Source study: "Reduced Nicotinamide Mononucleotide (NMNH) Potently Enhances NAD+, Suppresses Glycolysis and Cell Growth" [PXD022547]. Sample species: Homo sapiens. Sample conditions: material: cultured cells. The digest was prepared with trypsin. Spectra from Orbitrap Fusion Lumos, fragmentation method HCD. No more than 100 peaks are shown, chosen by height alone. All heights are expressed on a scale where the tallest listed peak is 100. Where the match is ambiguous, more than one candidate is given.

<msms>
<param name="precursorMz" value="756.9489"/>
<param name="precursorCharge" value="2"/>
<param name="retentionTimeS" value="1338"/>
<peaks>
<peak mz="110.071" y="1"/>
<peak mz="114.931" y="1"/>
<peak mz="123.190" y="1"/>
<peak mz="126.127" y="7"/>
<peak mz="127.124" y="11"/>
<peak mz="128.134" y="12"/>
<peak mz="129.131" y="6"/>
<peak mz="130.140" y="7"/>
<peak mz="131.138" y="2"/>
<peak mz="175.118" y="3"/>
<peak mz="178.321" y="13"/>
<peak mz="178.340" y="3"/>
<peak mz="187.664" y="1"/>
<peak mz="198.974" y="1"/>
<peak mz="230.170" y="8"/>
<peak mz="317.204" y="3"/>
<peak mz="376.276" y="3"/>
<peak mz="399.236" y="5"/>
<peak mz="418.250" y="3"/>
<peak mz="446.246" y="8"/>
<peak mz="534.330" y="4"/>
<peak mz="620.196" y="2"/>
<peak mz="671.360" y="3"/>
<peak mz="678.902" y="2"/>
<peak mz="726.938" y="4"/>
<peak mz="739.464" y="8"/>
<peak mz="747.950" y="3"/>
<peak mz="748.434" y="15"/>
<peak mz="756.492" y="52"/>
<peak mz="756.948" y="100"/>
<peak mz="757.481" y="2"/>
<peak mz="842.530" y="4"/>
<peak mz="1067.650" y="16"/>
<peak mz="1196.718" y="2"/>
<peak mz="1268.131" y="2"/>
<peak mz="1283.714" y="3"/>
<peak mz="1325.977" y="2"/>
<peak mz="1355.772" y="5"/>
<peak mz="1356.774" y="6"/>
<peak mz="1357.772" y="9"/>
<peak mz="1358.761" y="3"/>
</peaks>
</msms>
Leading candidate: (+229.16)-SEPQPNK(+229.16)VR, 95%
Mods: a TMT 6/10/11-plex tag on the N-terminus and a TMT 6/10/11-plex tag on K7 | Intensity explained: 63% | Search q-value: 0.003 | Species: Homo sapiens | Precursor neutral mass: 1511.883 Da | Residues whose order the peaks leave open: P3-Q4, P5-V8
Explained peaks: {"175.12": "y1", "842.53": "y5", "1067.65": "y7", "534.33": "y7^2", "1196.72": "y8", "317.20": "b1", "446.25": "b2", "671.36": "b4", "418.25": "a2", "747.95": "precursor-H2O^2", "748.43": "precursor-NH3^2", "756.95": "precursor^2", "230.17": "whole tag", "126.13": "reporter ion", "127.12": "reporter ion", "128.13": "reporter ion", "129.13": "reporter ion", "130.14": "reporter ion", "131.14": "reporter ion"}